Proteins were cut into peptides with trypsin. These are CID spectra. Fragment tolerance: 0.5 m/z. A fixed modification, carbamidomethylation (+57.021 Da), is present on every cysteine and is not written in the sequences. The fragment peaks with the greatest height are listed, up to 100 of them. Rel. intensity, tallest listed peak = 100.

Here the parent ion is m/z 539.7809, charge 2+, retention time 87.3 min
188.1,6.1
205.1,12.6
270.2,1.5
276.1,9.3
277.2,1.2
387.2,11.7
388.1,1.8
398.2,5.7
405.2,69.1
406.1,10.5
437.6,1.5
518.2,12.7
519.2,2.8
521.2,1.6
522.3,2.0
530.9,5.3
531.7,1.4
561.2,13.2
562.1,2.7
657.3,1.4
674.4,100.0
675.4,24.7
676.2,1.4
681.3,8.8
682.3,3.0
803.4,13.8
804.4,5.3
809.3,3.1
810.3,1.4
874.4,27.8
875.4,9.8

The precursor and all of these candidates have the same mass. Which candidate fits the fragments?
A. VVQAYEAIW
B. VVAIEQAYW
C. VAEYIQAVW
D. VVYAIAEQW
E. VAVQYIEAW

E - VAVQYIEAW. b and y ions matched: 6 for A, 4 for B, 2 for C, 2 for D and 12 for E.

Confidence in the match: 99%
Fragment annotation: 674.4 -> b6, 405.2 -> y3, 874.4 -> b8, 675.4 -> b6 iso1, 803.4 -> b7, 561.2 -> b5, 518.2 -> y4, 205.1 -> y1, 387.2 -> y3-18, 406.1 -> y3 iso1, 875.4 -> b8 iso1, 276.1 -> y2, 681.3 -> y5, 188.1 -> y1-17, 398.2 -> b4, 804.4 -> b7 iso1, 530.9 -> prec-18(2+), 809.3 -> y6, 682.3 -> y5 iso1, 519.2 -> y4 iso1, 562.1 -> b5 iso1, 388.1 -> y3-18 iso1, 270.2 -> b3, 810.3 -> y6 iso1, 657.3 -> b6-17